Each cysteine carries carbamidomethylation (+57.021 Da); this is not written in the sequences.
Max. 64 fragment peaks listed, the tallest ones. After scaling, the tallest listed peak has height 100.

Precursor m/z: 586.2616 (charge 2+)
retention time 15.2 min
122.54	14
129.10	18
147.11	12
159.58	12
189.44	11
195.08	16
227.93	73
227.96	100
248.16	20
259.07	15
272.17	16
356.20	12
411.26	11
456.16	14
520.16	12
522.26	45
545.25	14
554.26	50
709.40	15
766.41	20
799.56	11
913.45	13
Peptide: [Gln->pyro-Glu]-QM[Oxidation]M[Oxidation]GGFKETK, 99%
PTMs: cyclisation to pyroglutamate on the N-terminus, oxidation on M2 and oxidation on M3
Molecular formula: C49H78N12O17S2
Bonds covered: 6 of 9
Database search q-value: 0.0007
Observed mass: 1170.509 Da
Peak identities: 147.11 = y1 +K; 248.16 = y2 +T; 709.40 = y6; 766.41 = y7 +G; 913.45 = y8 +M[Oxidation]; 259.07 = b2 +[Gln->pyro-Glu]-QM[Oxidation]; 520.16 = b5 +M[Oxidation]GG; 129.10 = y1-18; 195.08 = b2-64; 456.16 = b5-64; 554.26 = precursor-64^2

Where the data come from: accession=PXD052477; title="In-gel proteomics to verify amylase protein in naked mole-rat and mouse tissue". Species in the dataset: Mus musculus and Heterocephalus glaber. Sample conditions: extract: in-gel tryptic digest. Proteolysis was carried out with trypsin. The measurements used Orbitrap Exploris 480 as the mass spectrometer and HCD for fragmentation.